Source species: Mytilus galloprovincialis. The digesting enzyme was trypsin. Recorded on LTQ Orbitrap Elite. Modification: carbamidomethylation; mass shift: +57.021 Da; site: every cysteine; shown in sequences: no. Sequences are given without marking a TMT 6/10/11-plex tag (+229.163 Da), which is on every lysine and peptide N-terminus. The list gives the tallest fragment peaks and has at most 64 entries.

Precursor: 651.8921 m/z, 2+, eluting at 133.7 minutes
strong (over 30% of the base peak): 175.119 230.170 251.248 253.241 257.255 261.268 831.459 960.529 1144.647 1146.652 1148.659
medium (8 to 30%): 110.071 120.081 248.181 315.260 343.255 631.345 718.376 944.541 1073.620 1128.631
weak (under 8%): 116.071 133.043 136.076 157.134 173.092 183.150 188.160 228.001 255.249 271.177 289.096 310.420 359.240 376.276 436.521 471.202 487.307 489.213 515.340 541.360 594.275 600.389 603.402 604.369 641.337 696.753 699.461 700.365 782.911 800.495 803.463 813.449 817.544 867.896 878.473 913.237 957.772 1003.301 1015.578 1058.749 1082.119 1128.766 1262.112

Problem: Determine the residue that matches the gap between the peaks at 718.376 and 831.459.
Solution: With a residue mass of 113.084, leucine or isoleucine (L/I) matches the gap of 113.083.

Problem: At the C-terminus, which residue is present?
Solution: R = arginine.

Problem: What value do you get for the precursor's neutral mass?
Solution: It comes to 1301.770 Da, via (m/z − 1.00728) × 2.

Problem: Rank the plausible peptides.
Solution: ICQSLIALR
Confidence: 99%

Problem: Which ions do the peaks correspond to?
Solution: immonium C(cam) (133.043), y1+ (175.119), tag ion (230.170), y2-NH3+ (271.177), a1+ (315.260), b1+ (343.255), y3+ (359.240), int(CQSL) (489.213), b3+ (631.345), b4-H2O+ (700.365), b4+ (718.376), y7+ (800.495), a5+ (803.463), b5-H2O+ (813.449), b5+ (831.459), b6+ (944.541), y8+ (960.529), b7+ (1015.578)

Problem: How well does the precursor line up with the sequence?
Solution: Compared with the calculated m/z (651.8919), the error amounts to +0.3 ppm.

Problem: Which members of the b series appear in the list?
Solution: b1, b3, b4, b5, b6 and b7.